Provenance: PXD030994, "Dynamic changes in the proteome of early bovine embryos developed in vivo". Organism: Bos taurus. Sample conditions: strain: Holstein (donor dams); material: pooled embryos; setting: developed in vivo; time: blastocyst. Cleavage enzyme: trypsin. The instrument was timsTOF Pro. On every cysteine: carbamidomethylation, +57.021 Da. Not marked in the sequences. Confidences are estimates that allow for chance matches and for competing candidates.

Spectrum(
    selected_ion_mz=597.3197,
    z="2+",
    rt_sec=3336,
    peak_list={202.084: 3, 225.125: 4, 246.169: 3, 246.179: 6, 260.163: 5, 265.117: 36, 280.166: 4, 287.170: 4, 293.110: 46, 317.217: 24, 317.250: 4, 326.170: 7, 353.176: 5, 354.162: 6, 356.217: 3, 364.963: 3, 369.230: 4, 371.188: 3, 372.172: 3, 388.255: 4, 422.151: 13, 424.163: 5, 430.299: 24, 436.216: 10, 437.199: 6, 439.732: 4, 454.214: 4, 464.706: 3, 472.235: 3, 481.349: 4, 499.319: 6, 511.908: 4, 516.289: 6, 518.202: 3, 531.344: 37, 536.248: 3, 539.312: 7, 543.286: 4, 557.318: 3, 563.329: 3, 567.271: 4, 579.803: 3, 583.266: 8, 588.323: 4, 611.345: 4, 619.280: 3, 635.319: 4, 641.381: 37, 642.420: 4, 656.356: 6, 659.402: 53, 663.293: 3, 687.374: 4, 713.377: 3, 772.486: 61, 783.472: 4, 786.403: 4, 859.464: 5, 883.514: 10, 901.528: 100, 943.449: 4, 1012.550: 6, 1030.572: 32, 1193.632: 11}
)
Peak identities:
mz,ion
659.40,y6
772.49,y7
901.53,y8
1030.57,y9
293.11,b2
422.15,b3
641.38,y6-H2O
883.51,y8-H2O
1012.55,y9-H2O
265.12,a2
588.32,prec-H2O 2+
1193.63,prec
Candidates:
#1 YEELRVTAGR - 0.55